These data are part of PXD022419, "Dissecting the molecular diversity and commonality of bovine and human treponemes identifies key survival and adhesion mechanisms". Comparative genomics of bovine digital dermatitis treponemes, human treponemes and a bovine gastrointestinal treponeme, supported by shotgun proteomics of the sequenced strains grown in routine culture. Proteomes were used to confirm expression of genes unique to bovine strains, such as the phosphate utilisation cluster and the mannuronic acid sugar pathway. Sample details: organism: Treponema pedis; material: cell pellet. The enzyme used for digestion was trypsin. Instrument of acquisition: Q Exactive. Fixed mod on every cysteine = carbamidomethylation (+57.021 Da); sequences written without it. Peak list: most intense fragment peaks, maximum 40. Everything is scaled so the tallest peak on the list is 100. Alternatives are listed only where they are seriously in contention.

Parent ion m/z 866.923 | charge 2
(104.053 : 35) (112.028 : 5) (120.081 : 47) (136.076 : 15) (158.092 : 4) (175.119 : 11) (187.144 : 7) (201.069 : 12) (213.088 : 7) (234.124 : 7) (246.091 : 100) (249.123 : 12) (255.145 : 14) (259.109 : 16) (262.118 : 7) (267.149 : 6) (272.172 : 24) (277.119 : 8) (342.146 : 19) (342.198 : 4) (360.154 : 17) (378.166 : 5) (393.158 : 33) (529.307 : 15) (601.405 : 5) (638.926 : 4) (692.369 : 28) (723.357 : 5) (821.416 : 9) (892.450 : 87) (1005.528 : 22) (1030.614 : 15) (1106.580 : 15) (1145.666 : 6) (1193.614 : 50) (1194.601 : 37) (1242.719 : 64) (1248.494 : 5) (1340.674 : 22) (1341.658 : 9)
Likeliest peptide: MNFFSTIAEYGSLPR
Conf.: 99%
Modifications: none
Explained intensity: 67%
Source protein: DUF1015 domain-containing protein (TPE_1961, S5ZVT9)
Order not shown by the fragments: M1-N2, G11-L13
Explained peaks: 246.09 -> b_2, 892.45 -> y_8, 1193.61 -> y_11, 120.08 -> F immonium, 104.05 -> M immonium, 393.16 -> b_3, 692.37 -> y_6, 272.17 -> y_2, 1340.67 -> y_12, 1005.53 -> y_9, 136.08 -> Y immonium, 1106.58 -> y_10, 529.31 -> y_5, 255.15 -> y_2-NH3, 175.12 -> y_1, 821.42 -> y_7, 262.12 -> int. NF, 234.12 -> int. NF-CO, 158.09 -> y_1-NH3